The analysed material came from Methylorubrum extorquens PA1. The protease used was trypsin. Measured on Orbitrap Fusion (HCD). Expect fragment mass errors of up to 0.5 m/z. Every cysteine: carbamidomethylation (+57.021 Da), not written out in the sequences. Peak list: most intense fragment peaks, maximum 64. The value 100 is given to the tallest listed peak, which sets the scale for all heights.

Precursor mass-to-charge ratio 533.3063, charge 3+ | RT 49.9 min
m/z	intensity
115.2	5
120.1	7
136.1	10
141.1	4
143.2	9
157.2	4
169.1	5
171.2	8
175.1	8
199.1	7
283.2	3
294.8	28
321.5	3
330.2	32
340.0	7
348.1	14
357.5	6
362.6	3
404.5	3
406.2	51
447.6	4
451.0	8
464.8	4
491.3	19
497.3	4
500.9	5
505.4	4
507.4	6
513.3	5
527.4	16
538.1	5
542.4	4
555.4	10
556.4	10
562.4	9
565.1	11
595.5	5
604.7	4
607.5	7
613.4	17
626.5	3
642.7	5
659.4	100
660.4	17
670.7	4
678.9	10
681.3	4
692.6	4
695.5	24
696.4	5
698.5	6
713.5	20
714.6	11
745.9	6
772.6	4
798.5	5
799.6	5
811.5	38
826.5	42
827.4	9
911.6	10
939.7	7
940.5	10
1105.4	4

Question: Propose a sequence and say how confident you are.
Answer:
- RLENLSLLPASQTR (prob. 99%)

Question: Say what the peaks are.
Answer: y1 at 175.1, y4 at 491.3, y5 at 562.4, y6 at 659.4, y6²⁺ at 330.2, b4 at 513.3, b5 at 626.5, b6 at 713.5, b7 at 826.5, b8 at 939.7, y1-H2O at 157.2, b6-H2O at 695.5, a8 at 911.6, p-H2O³⁺ at 527.4, y6 M+1 at 660.4, b6 M+1 at 714.6, b7 M+1 at 827.4